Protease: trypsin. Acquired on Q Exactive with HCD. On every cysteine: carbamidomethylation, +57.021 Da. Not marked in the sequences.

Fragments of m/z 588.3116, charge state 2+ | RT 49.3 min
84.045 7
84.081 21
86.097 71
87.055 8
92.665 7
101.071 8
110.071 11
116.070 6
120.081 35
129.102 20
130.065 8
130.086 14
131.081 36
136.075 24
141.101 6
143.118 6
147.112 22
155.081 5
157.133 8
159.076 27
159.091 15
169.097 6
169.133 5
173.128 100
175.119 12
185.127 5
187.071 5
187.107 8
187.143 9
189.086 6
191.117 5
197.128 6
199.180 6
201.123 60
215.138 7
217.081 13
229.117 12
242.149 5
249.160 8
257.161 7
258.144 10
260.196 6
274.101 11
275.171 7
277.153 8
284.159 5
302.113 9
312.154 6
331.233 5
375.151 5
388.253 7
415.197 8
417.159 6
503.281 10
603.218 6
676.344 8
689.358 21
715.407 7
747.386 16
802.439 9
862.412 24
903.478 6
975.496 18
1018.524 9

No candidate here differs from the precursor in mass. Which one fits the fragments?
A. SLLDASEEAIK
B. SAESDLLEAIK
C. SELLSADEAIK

Answer A: SLLDASEEAIK. The b and y ion matches total 8 for A, 5 for B and 4 for C.

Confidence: 0.99
Peak assignments:
- 147.112: y1
- 260.196: y2
- 331.233: y3
- 676.344: y6
- 747.386: y7
- 862.412: y8
- 975.496: y9
- 201.123: b2
- 129.102: y1-H2O
- 130.086: y1-NH3
- 173.128: a2
- 417.159: internal-ASEE
- 84.045: imm E-H2O
- 84.081: imm K-NH3
- 86.097: imm L/I
Likely also present: SADTLWDIQK (2+, m/z 588.80): b2 159.076, b3 274.101, y2 275.171, b4 375.151, y3 388.253, y4 503.281, y5 689.358, y6 802.439